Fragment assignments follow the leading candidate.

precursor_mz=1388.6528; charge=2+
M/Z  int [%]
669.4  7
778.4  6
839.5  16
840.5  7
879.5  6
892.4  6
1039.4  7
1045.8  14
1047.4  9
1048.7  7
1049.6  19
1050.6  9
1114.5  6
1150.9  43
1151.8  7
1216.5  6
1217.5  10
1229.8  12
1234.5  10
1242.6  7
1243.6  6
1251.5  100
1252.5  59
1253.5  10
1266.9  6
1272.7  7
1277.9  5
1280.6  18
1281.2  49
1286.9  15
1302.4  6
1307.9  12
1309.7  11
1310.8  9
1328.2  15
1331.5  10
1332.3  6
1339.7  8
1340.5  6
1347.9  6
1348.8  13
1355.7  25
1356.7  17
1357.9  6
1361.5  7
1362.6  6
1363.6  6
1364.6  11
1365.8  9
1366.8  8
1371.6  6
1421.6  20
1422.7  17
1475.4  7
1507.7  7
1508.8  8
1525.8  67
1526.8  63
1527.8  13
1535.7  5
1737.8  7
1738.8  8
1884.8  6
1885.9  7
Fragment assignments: y7 at 778.4, y8 at 892.4, y9 at 1039.4, y11 at 1251.5, y12 at 1364.6, y13 at 1421.6, y19 2+ at 1045.8, y21 2+ at 1150.9, y23 2+ at 1280.6, y24 2+ at 1331.5, b10 at 1114.5, b11 at 1242.6, b12 at 1355.7, b14 at 1525.8, b16 at 1737.8, b17 at 1884.8, b23 2+ at 1229.8, y11-NH3 at 1234.5, b6-H2O at 669.4, b14-H2O at 1507.7, b14-NH3 at 1508.8, b11 iso1 at 1243.6, y11 iso1 at 1252.5, b12 iso1 at 1356.7, y12 iso1 at 1365.8, y13 iso1 at 1422.7, b14 iso1 at 1526.8, b16 iso1 at 1738.8, b17 iso1 at 1885.9
ID: DTPYPLPKSDQIGLPDFNAGAMENW [confident, 99%]
PTMs: none
Formula: C125H182N30O40S
Protein: Aminopeptidase N (ANPEP, P15144)
Residues: 333-357
Precursor neutral mass: 2775.291 Da
Order not shown by the fragments: P3-Y4, P5-L6, P7-D10, P15-D16, A19-E23, N24-W25

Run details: The sample was taken from Homo sapiens. The study asks whether a non-polymerizing form of uromodulin that keeps the external hydrophobic patch (THP+EHP) exists in urine and serum. Uromodulin was immunoprecipitated from human urine (after removing polymerizing THP) or from serum and digested with trypsin or chymotrypsin to map its C terminus by LC-MS/MS with different fragmentation modes. Conditions of this sample: method: Orbitrap Fusion Lumos, chymotrypsin digest, CID. Enzyme used for proteolysis: chymotrypsin. Method used for fragmentation: CID. Fragment m/z values are accurate only to about 0.5.